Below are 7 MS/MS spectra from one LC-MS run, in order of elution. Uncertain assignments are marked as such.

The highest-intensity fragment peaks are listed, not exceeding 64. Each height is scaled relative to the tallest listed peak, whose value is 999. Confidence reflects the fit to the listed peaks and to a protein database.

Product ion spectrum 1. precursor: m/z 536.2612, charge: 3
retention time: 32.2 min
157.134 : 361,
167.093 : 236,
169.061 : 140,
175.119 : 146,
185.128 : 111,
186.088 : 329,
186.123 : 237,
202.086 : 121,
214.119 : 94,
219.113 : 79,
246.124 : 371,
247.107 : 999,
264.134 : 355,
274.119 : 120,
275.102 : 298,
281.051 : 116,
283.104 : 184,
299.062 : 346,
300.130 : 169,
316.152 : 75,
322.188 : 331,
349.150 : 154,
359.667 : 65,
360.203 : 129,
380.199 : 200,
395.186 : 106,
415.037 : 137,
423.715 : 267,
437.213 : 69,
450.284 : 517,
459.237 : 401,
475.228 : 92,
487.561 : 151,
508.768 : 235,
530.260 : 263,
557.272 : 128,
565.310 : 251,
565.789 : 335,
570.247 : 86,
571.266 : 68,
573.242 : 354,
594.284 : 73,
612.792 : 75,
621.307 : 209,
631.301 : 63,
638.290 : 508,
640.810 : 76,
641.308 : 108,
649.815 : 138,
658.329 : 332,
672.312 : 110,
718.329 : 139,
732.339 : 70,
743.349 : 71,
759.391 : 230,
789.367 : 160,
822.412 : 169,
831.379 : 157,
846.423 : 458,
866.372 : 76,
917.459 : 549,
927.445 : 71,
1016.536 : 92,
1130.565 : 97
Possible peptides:
* QYGQNVASH[Carbamidomethyl]DFRK, probability 90%
Calculated monoisotopic mass: 1605.7648 Da
Source protein: Egg-specific protein (693022, Q17219)
Taxon: Bombyx mori
Order taken from the database: Q1-Y2, F11-K13
Fragment matches:
- y3 +FRK, 450.28
- y4 +D, 565.31
- y5 +H[Carbamidomethyl], 759.39
- y5(2+), 380.20
- y6 +S, 846.42
- y6(2+), 423.72
- y7 +A, 917.46
- y7(2+), 459.24
- y8 +V, 1016.54
- y8(2+), 508.77
- y9 +N, 1130.57
- y9(2+), 565.79
- y11(2+) +GQ, 658.33
- b3 +QYG, 349.15
- y9-NH3(2+), 557.27
- y10-NH3(2+), 621.31
- y11-NH3(2+), 649.82
- b2-H2O, 274.12
- b2-NH3, 275.10
- b5-H2O, 573.24
- b6-H2O, 672.31
- b7-H2O, 743.35
- b10-H2O(2+), 570.25
- a2, 264.13
- precursor-H2O(3+), 530.26
- GQ internal, 186.09
- NV-CO internal, 186.12
- NV internal, 214.12
- GQN internal, 300.13

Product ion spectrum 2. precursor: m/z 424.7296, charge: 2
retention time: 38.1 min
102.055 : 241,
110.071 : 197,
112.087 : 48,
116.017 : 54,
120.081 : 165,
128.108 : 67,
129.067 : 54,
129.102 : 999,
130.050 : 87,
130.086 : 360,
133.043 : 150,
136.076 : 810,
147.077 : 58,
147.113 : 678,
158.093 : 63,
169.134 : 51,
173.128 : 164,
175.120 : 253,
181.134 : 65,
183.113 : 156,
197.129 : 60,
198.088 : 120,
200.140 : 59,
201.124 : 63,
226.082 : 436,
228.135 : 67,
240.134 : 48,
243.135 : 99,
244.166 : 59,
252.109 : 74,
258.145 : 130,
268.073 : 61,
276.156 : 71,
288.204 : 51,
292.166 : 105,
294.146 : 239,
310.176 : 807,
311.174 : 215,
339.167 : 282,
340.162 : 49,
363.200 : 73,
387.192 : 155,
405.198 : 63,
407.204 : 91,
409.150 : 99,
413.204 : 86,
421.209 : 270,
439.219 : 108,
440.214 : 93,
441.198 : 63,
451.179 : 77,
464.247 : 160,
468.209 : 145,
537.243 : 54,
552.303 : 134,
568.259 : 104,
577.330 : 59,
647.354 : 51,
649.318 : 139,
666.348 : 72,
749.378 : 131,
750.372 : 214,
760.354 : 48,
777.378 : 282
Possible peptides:
* VT[Dehydrated]NLEYK, probability 90%
Calculated monoisotopic mass: 847.4440 Da
Order taken from the database: none
Fragment matches:
- y1 +K, 147.11
- y2 +Y, 310.18
- y3 +E, 439.22
- y4 +L, 552.30
- y5 +N, 666.35
- y6 +T[Dehydrated], 749.38
- b2 +VT[Dehydrated], 183.11
- y1-H2O, 129.10
- y1-NH3, 130.09
- y2-H2O, 292.17
- y3-H2O, 421.21
- y5-NH3, 649.32
- T[Dehydrated]NL internal, 311.17
- T[Dehydrated]NLE internal, 440.21
- imm. E, 102.06
- imm. Y, 136.08

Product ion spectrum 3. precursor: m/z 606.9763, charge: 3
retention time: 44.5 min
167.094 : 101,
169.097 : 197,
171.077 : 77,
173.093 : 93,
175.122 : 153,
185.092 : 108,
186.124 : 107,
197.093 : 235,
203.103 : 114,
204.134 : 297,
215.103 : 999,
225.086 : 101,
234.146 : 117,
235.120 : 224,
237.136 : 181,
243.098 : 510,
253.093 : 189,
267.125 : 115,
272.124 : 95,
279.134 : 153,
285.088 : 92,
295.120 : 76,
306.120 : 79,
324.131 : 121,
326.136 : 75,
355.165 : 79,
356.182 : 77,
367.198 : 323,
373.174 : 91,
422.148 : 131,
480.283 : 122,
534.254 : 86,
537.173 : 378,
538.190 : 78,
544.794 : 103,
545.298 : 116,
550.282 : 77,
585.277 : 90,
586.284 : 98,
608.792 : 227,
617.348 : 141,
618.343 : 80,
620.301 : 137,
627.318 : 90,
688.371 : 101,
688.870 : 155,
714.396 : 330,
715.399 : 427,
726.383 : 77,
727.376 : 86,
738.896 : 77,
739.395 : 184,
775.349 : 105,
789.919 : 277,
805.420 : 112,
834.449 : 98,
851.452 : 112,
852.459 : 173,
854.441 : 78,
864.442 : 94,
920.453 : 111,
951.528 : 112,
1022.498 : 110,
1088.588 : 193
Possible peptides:
* [Acetyl]-AETTSTVHVHPHLYGK, probability 40%
* something unlisted, probability 60%
Fragment matches:
- y2 +GK, 204.13
- y3 +Y, 367.20
- y4 +L, 480.28
- y5 +H, 617.35
- y6 +P, 714.40
- y7 +H, 851.45
- b2 +[Acetyl]-AE, 243.10
- y2-H2O, 186.12
- b2-H2O, 225.09
- b3-H2O, 326.14
- a2, 215.10

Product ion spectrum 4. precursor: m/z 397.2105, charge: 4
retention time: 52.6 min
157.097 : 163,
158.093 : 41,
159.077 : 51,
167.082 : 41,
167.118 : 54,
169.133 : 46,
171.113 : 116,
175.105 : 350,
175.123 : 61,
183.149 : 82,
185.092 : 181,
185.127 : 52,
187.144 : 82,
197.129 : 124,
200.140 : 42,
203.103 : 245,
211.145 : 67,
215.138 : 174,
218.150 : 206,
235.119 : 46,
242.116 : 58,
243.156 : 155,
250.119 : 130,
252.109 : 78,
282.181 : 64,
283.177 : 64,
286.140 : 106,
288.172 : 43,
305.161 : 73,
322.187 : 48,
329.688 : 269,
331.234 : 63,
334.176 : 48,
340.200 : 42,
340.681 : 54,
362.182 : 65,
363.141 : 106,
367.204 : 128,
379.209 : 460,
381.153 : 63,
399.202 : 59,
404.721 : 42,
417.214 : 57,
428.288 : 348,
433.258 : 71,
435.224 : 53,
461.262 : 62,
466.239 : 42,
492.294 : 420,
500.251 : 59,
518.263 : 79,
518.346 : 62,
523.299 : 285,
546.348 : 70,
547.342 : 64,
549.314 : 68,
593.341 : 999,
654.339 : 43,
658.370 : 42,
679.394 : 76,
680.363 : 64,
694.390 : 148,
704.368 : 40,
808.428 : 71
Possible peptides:
* [Acetyl]-KYTTELENHPLAK, probability 75%
* K[Acetyl]YTTELENHPLAK, probability 10%
The peaks do not settle the modification site.
Fragment matches for the leading candidate:
- y2 +AK, 218.15
- y3 +L, 331.23
- y4 +P, 428.29
- y5(2+) +H, 283.18
- y6 +N, 679.39
- y6(2+), 340.20
- y7 +E, 808.43
- y7(2+), 404.72
- y8(2+) +L, 461.26
- b1 +[Acetyl]-K, 171.11
- b2 +Y, 334.18
- b3 +T, 435.22
- y2-H2O, 200.14
- b2-NH3(2+), 159.08
- b3-H2O, 417.21
- b4-H2O, 518.26

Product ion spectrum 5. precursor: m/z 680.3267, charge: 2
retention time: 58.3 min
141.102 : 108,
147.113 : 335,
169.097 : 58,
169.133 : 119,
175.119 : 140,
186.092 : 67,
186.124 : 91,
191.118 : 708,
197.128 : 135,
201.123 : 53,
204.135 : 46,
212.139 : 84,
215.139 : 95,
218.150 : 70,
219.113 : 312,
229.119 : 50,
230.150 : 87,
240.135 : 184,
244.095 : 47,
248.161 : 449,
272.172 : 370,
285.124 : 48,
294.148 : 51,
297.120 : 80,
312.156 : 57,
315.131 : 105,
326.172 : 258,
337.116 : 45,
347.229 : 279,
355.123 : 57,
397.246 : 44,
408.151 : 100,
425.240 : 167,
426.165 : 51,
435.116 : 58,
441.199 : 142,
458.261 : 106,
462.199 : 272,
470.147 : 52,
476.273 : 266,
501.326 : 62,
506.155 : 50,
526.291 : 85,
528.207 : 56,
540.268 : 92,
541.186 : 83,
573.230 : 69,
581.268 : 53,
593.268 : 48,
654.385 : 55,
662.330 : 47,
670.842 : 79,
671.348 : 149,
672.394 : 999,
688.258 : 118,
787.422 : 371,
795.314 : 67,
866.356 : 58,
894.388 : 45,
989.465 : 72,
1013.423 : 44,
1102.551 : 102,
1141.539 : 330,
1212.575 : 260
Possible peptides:
* FANEQ[Ammonia-loss]DPVEVTK, probability 80%
* FAN[Ammonia-loss]EQDPVEVTK, probability 10%
The peaks do not settle the modification site.
Fragment matches for the leading candidate:
- y1 +K, 147.11
- y2 +T, 248.16
- y3 +V, 347.23
- y4 +E, 476.27
- y6 +PV, 672.39
- y7 +D, 787.42
- y10 +NEQ[Ammonia-loss], 1141.54
- y11 +A, 1212.58
- b2 +FA, 219.11
- b4 +NE, 462.20
- b5 +Q[Ammonia-loss], 573.23
- b6 +D, 688.26
- b9 +PVE, 1013.42
- y2-H2O, 230.15
- y4-H2O, 458.26
- y6-H2O, 654.39
- a2, 191.12
- PV-CO internal, 169.13
- PV internal, 197.13
- VT internal, 201.12
- VE internal, 229.12
- NE internal, 244.10
- ANE-H2O internal, 297.12
- DPV internal, 312.16
- ANE internal, 315.13
- PVE internal, 326.17
- NEQ[Ammonia-loss]-H2O internal, 337.12
- NEQ[Ammonia-loss] internal, 355.12
- PVEV internal, 425.24
- ANEQ[Ammonia-loss] internal, 426.17
- DPVE internal, 441.20
- PVEVT internal, 526.29

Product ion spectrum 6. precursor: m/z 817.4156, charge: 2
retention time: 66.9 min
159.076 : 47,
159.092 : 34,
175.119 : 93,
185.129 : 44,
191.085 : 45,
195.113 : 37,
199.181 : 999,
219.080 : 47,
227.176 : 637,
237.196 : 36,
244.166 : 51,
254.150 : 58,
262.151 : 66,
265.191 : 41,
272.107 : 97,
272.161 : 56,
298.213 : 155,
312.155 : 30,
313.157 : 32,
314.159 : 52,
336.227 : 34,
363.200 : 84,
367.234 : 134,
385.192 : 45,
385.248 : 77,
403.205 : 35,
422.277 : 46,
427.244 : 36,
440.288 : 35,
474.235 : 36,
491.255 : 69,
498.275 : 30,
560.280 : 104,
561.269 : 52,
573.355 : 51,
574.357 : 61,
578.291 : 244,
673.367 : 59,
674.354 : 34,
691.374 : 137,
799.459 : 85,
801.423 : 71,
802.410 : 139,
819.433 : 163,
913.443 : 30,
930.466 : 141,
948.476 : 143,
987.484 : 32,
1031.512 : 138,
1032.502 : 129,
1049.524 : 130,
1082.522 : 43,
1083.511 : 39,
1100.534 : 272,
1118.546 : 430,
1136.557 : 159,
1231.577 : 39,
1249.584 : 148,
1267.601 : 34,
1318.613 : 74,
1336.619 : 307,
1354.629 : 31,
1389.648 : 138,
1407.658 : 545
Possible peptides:
* LIASMS[Dehydrated]TEQLSQTSR, probability 45%
* LIASMST[Dehydrated]EQLSQTSR, probability 25%
* LIASMSTE[Dehydrated]QLSQTSR, probability 15%
The peaks do not settle the modification site.
Fragment matches for the leading candidate:
- y1 +R, 175.12
- y2 +S, 262.15
- y3 +T, 363.20
- y4 +Q, 491.26
- y5 +S, 578.29
- y6 +L, 691.37
- y7 +Q, 819.43
- y8 +E, 948.48
- y9 +T, 1049.52
- y10 +S[Dehydrated], 1118.55
- y11 +M, 1249.58
- y12 +S, 1336.62
- y13 +A, 1407.66
- b2 +LI, 227.18
- b3 +A, 298.21
- b4 +S, 385.25
- y4-NH3, 474.24
- y5-H2O, 560.28
- y5-NH3, 561.27
- y6-H2O, 673.37
- y6-NH3, 674.35
- y7-H2O, 801.42
- y7-NH3, 802.41
- y8-H2O, 930.47
- y9-H2O, 1031.51
- y9-NH3, 1032.50
- y10-H2O, 1100.53
- y11-H2O, 1231.58
- y12-H2O, 1318.61
- y13-H2O, 1389.65
- b4-H2O, 367.23
- b5-H2O, 498.28
- a2, 199.18
- AS internal, 159.08
- IA internal, 185.13
- SM-CO internal, 191.09
- SM internal, 219.08
- IAS-H2O internal, 254.15
- IAS internal, 272.16

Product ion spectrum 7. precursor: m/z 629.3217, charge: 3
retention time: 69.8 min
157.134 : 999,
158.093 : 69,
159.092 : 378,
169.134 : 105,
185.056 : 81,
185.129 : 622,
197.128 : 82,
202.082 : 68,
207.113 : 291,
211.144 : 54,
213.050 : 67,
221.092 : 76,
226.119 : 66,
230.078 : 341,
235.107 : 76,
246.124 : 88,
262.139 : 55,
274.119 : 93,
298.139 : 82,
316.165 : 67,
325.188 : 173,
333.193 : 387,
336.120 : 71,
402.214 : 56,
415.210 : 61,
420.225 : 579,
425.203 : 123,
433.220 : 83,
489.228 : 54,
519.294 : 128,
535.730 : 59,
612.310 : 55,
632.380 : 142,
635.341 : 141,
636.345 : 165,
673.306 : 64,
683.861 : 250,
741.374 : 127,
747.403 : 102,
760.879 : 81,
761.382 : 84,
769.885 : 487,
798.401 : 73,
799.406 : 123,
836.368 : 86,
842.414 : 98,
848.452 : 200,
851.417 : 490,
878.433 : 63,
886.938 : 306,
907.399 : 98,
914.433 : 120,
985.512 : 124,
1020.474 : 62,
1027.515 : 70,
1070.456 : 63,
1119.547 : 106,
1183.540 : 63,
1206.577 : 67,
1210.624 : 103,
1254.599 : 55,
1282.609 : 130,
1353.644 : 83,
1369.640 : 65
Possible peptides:
* IAYGDGVD[Dehydrated]KHTDLVSWK, probability 85%
* something unlisted, probability 15%
Calculated monoisotopic mass: 1884.9370 Da
Source protein: Low molecular mass lipoprotein PBMHP-12 (P09335)
Taxon: Bombyx mori
Order taken from the database: G6-V7, D8-K9, W16-K17
Fragment matches:
- y2 +WK, 333.19
- y3 +S, 420.23
- y4 +V, 519.29
- y5 +L, 632.38
- y6 +D, 747.40
- y7 +T, 848.45
- y8 +H, 985.51
- y10 +D[Dehydrated]K, 1210.62
- y12(2+) +GV, 683.86
- y13(2+) +D, 741.37
- y14(2+) +G, 769.89
- y15(2+) +Y, 851.42
- y16(2+) +A, 886.94
- b2 +IA, 185.13
- y2-NH3, 316.17
- y3-H2O, 402.21
- y14-H2O(2+), 760.88
- y15-H2O(2+), 842.41
- a2, 157.13
- AY-CO internal, 207.11
- YG internal, 221.09
- D[Dehydrated]K internal, 226.12
- GDG internal, 230.08
- AY internal, 235.11
- SW-CO internal, 246.12
- SW internal, 274.12
- VD[Dehydrated]K internal, 325.19
- YGD internal, 336.12
- imm. W, 159.09
- y14-H2O(2+) isotope, 761.38

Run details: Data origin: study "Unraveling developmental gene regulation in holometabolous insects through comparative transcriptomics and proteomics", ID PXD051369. Biological source: Bombyx mori. The enzyme used for digestion was trypsin. Measured on Orbitrap Exploris 480 (HCD).